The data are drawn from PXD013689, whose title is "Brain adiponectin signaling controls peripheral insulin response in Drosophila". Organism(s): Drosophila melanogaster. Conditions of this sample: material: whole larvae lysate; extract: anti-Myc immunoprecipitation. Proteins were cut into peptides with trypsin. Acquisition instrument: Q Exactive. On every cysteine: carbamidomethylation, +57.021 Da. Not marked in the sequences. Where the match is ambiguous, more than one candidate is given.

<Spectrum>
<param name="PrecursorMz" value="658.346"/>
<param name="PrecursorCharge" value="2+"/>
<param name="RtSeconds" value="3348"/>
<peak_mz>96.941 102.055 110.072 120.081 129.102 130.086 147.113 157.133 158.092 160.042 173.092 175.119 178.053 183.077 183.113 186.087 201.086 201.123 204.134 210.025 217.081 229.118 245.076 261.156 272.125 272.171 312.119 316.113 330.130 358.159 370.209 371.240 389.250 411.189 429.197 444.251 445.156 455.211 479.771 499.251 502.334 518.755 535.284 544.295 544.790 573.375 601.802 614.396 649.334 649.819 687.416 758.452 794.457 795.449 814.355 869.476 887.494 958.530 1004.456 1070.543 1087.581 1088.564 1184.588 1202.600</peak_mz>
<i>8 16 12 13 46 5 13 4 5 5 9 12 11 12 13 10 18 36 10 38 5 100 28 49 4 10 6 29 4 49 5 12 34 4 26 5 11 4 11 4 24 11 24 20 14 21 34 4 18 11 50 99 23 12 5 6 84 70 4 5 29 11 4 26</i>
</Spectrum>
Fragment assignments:
147.113 y1+
204.134 y2+
261.156 y3+
389.250 y4+
502.334 y5+
573.375 y6+
687.416 y7+
758.452 y8+
887.494 y9+
444.251 y9++
958.530 y10+
479.771 y10++
1087.581 y11+
544.295 y11++
1202.600 y12+
601.802 y12++
229.118 b2+
358.159 b3+
429.197 b4+
814.355 b8+
129.102 y1-H2O+
130.086 y1-NH3+
371.240 y4-H2O+
869.476 y9-H2O+
1070.543 y11-NH3+
535.284 y11-H2O++
1184.588 y12-H2O+
411.189 b4-H2O+
201.123 a2+
649.334 p-H2O++
158.092 int AN-CO
173.092 int EA-CO
183.077 int EA-H2O
186.087 int AN
201.086 int EA
217.081 int DE-CO
245.076 int DE
272.125 int AEA
312.119 int EAE-H2O
316.113 int DEA
330.130 int EAE
370.209 int ANAL
445.156 int DEAE
102.055 imm E
Peptide matches:
- LDEAEANALKGGK (99%)
Modifications: none | Chemical formula: C55H94N16O21 | Monoisotopic mass: 1314.6779 Da | Matched intensity: 83% | Bonds covered: 12 of 12 | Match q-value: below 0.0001 | Precursor neutral mass: 1314.677 Da | Order not fixed by the main ion series: none